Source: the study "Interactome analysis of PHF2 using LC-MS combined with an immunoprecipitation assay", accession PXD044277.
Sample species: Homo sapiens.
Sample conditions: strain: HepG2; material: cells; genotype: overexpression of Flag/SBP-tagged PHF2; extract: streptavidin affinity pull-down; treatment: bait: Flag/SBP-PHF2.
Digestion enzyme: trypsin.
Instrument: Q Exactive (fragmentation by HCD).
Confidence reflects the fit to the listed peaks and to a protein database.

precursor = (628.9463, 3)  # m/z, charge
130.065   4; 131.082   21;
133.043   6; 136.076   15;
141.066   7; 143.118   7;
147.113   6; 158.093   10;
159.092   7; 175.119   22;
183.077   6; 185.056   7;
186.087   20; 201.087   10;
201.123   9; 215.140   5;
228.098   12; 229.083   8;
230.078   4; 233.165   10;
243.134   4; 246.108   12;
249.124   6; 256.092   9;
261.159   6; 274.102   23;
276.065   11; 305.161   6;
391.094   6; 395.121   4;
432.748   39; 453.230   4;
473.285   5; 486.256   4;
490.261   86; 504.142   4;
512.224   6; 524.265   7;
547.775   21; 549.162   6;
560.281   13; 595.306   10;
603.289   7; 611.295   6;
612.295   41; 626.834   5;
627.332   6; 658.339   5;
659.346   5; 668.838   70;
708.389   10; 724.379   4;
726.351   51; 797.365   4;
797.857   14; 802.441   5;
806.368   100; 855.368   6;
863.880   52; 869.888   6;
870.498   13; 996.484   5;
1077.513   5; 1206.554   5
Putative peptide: [+57.0215]-TDC[+57.0215]DIEDDRLAAMFR
How sure: fairly confident, 85%
Modified residues: carbamidomethylation on the N-terminus and carbamidomethylation on C3
Elemental formula: C76H121N23O29S2
Monoisotopic mass: 1883.8142 Da
Cleavages seen: 13 of 14
Protein match: Acetyl-CoA carboxylase 1 (ACACA, Q13085)
Position in protein: 1295-1309
Measured neutral mass: 1883.817 Da
Peak annotations:
130.065   4 n/a; 131.082   21 a1;
133.043   6 imm C(cam); 136.076   15 n/a;
141.066   7 n/a; 143.118   7 n/a;
147.113   6 n/a; 158.093   10 y1-NH3;
159.092   7 n/a; 175.119   22 y1;
183.077   6 n/a; 185.056   7 n/a;
186.087   20 n/a; 201.087   10 n/a;
201.123   9 n/a; 215.140   5 int. IE-CO;
228.098   12 n/a; 229.083   8 n/a;
230.078   4 n/a; 233.165   10 n/a;
243.134   4 int. IE; 246.108   12 a2;
249.124   6 n/a; 256.092   9 b2-H2O;
261.159   6 n/a; 274.102   23 b2;
276.065   11 int. DC[+57.0215]; 305.161   6 y2-NH3;
391.094   6 int. DC[+57.0215]D; 395.121   4 n/a;
432.748   39 y7^2+; 453.230   4 y3;
473.285   5 n/a; 486.256   4 n/a;
490.261   86 y8^2+; 504.142   4 n/a;
512.224   6 n/a; 524.265   7 y4;
547.775   21 y9^2+; 549.162   6 b4;
560.281   13 n/a; 595.306   10 y5;
603.289   7 y10-H2O^2+; 611.295   6 n/a;
612.295   41 y10^2+; 626.834   5 n/a;
627.332   6 n/a; 658.339   5 n/a;
659.346   5 n/a; 668.838   70 y11^2+;
708.389   10 y6; 724.379   4 n/a;
726.351   51 y12^2+; 797.365   4 y13-H2O^2+;
797.857   14 y13-NH3^2+; 802.441   5 n/a;
806.368   100 y13^2+; 855.368   6 y14-NH3^2+;
863.880   52 y14^2+; 869.888   6 n/a;
870.498   13 n/a; 996.484   5 n/a;
1077.513   5 y9-NH3; 1206.554   5 y10-NH3